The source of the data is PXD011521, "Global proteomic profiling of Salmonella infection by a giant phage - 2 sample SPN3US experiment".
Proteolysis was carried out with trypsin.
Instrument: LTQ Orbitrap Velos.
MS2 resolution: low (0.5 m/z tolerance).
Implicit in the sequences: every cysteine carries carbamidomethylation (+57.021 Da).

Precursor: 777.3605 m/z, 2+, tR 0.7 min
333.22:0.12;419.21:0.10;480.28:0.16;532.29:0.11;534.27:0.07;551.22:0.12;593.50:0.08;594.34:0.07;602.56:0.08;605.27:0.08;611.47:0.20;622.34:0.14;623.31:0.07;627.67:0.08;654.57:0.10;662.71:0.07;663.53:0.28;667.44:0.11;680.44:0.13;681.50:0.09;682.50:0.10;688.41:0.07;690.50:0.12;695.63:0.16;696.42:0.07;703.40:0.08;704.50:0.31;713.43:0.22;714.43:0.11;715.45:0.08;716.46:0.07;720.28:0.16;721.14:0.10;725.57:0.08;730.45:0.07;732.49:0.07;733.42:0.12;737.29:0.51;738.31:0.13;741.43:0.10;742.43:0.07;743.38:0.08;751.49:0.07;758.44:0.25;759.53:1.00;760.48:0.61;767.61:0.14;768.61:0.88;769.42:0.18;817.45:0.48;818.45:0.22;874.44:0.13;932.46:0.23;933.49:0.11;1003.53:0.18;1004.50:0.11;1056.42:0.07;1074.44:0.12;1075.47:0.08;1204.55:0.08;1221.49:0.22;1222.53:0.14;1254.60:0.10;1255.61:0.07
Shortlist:
#1 NNAGGHAN[Deamidated]HSLFWK	99%
Mods: deamidation on N8 | Calculated monoisotopic mass: 1552.7171 Da | Precursor error: -6.9 ppm | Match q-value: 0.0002 | Precursor neutral mass: 1552.706 Da | Residues the ladder does not order: G4-H6
Fragment assignments:
768.61	precursor-H2O(2+)
737.29	b8
817.45	y6
704.50	b13(2+)
663.53	y12(2+)
932.46	y7
818.45	y6 iso1
1221.49	b12
611.47	b12(2+)
1003.53	y8
480.28	y3
720.28	b8-NH3 or y13(2+)
622.34	b7
1222.53	b12 iso1
680.44	y5
874.44	b9
738.31	b8 iso1
551.22	b6
333.22	y2
1074.44	b11
933.49	y7 iso1
1004.50	y8 iso1
1254.60	y11
605.27	b7-NH3
593.50	y4
1204.55	b12-NH3
1075.47	b11 iso1
623.31	b7 iso1
1255.61	y11 iso1
1056.42	b11-H2O
534.27	b6-NH3